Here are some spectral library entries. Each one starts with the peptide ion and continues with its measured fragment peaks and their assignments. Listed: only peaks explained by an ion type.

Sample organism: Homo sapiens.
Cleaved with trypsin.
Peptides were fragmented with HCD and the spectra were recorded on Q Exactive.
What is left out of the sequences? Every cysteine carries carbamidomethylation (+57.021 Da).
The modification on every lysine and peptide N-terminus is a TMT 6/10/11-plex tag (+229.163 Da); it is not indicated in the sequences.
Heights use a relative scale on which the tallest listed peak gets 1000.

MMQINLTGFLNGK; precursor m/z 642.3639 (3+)
620.310  1000 b3+
547.340  803 y3+
847.436  689 b5+
433.297  595 y2+
120.081  473 F immonium
230.170  450 cleaved tag
733.394  443 b4+
492.251  363 b2+
660.425  297 y4+
376.276  225 y1+
361.211  207 b1+
530.314  151 y3-NH3+
864.516  149 y6+
592.315  140 a3+
228.134  130 int IN
1118.591  127 b8+
960.521  110 b6+
705.399  92 a4+
177.102  74 int GF-CO
807.494  73 y5+
197.129  71 int LT-H2O
819.442  65 a5+
965.562  61 y7+
333.216  55 a1+
1100.579  51 b8-H2O+
464.257  50 a2+
306.145  47 int TGF
1061.566  45 b7+
932.528  39 a6+
200.139  37 int IN-CO
205.097  29 int GF
159.077  28 int TG
215.140  27 int LT
P(correct): 99%

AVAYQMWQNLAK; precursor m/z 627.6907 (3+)
762.435  1000 b5+
159.092  931 W immonium
447.313  899 y2+
471.313  804 b3+
634.377  592 b4+
376.276  547 y1+
230.170  539 cleaved tag
893.476  392 b6+
400.276  361 b2+
136.076  323 Y immonium
674.441  291 y4+
560.398  234 y3+
301.207  210 b1+
734.441  164 a5+
785.474  146 y5-NH3+
606.382  125 a4+
802.500  104 y5+
657.412  85 y4-NH3+
372.281  76 a2+
273.212  72 a1+
290.132  72 int MW-CO
865.482  55 a6+
243.109  52 int QN
315.145  46 int WQ
443.320  42 a3+
318.127  40 int MW
292.129  37 int YQ
1079.554  32 b7+
P(correct): 90%